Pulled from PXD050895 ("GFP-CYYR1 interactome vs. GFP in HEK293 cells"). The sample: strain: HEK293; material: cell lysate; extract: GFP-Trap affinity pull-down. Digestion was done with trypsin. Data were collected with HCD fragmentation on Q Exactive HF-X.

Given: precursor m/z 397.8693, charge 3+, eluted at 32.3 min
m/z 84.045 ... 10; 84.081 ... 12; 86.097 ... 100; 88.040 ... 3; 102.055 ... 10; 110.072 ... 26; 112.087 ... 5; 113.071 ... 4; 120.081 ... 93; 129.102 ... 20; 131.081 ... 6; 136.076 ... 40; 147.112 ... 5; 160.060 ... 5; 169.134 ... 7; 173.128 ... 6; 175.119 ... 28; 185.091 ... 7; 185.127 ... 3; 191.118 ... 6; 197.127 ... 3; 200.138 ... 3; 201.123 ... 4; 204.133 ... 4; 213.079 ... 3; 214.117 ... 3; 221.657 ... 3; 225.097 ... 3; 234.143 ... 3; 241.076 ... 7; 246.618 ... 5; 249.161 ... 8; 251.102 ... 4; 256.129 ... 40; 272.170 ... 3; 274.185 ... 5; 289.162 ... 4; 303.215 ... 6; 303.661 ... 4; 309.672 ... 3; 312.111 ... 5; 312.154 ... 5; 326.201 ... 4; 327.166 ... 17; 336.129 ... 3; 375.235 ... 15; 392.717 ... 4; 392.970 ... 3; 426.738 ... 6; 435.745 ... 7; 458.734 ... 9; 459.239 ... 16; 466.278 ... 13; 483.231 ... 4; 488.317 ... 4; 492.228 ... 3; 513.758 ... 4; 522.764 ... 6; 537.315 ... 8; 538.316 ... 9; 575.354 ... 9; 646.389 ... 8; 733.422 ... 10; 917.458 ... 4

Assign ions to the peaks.
y1 +R at 175.119; y2 +V at 274.185; y3 +T at 375.235; y4 +L at 488.317; y5 +S at 575.354; y6 +A at 646.389; y7 +S at 733.422; y8²⁺ +H at 435.745; y10²⁺ +AC at 522.764; y8-H2O²⁺ at 426.738; y10-H2O²⁺ at 513.758; a2 at 191.118; SL-CO internal at 173.128; SL internal at 201.123; CH-CO internal at 213.079; HS internal at 225.097; CH internal at 241.076; ACH internal at 312.111; L/I immonium at 86.097; H immonium at 110.072; R-NH3 immonium at 112.087; F immonium at 120.081

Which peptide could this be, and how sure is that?
FACHSASLTVR (prob. 0.99)

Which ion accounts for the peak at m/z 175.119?
m/z 175.119 is y1: the last residue (R), charge 1+.